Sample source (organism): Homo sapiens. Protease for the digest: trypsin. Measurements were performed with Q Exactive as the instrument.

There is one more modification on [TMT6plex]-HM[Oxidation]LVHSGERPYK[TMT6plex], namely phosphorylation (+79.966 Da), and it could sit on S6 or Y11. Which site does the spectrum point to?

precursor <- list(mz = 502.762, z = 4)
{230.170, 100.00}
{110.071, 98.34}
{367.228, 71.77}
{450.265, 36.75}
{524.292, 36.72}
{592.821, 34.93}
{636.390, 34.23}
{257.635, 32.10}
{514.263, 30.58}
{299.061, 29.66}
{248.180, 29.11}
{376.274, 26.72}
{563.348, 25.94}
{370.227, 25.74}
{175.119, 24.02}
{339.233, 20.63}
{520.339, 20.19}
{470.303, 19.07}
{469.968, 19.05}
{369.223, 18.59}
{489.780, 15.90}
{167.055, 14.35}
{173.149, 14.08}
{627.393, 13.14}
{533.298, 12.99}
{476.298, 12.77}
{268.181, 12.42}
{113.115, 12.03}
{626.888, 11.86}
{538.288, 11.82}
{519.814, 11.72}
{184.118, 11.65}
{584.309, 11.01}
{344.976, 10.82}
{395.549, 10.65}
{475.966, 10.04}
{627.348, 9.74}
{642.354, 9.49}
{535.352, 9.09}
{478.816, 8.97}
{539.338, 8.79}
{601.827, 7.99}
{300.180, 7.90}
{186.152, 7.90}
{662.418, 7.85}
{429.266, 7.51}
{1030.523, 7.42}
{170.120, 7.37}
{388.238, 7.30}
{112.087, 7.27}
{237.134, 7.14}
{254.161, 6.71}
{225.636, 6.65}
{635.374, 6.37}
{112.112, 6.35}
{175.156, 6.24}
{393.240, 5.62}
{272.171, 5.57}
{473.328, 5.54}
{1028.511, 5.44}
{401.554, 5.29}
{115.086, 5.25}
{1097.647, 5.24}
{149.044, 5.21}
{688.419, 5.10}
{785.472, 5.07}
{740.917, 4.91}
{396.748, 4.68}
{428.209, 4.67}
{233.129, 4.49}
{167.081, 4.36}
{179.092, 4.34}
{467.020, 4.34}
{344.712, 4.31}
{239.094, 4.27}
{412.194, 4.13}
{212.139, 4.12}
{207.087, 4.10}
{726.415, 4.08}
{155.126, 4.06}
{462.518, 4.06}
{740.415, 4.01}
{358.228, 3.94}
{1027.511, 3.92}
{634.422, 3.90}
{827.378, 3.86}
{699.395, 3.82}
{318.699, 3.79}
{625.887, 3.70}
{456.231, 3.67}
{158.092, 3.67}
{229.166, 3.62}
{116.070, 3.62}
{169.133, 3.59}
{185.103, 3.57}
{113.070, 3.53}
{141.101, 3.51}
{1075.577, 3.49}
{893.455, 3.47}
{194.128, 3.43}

S6, not Y11, is consistent with y6^2 at 489.780, y2 at 539.338 and y3 at 636.390. The peptide is [TMT6plex]-HM[Oxidation]LVHS[Phospho]GERPYK[TMT6plex]; the site is S6.

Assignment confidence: 99%
Annotation: [(376.274, "y1"), (539.338, "y2"), (636.390, "y3"), (318.699, "y3^2"), (396.748, "y4^2"), (489.780, "y6^2"), (428.209, "y8^3"), (367.228, "b1"), (184.118, "b1^2"), (514.263, "b2"), (257.635, "b2^2"), (627.348, "b3"), (726.415, "b4"), (388.238, "y4-17^2"), (524.292, "y7-98^2"), (592.821, "y8-98^2"), (642.354, "y9-98^2"), (450.265, "b2-64"), (563.348, "b3-64"), (662.418, "b4-64"), (339.233, "a1"), (110.071, "immonium H"), (112.087, "immonium R-17"), (230.170, "intact tag")]